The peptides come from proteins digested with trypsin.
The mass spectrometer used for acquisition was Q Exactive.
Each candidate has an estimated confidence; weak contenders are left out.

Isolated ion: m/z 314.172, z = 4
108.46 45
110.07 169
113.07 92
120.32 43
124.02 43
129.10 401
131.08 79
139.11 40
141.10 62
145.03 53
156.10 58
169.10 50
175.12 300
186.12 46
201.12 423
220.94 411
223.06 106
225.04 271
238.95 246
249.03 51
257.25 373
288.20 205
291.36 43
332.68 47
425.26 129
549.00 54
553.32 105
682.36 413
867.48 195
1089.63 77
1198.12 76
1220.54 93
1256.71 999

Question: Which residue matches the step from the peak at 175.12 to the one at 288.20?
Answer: The gap equals 113.08 and corresponds to leucine or isoleucine (L/I), which has a residue mass of 113.08.

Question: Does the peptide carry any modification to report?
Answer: No.

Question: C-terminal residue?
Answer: R (arginine).

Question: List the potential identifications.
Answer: DLGTGKEQHIR
Confidence: very strong
Alternatives: nothing close

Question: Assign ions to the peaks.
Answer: 175.12 y1 +R; 288.20 y2 +I; 425.26 y3 +H; 553.32 y4 +Q; 682.36 y5 +E; 867.48 y7 +GK; 332.68 y5-H2O²⁺; 201.12 a2; 110.07 H immonium

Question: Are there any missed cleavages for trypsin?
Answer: Number missed: 1, directly after K6.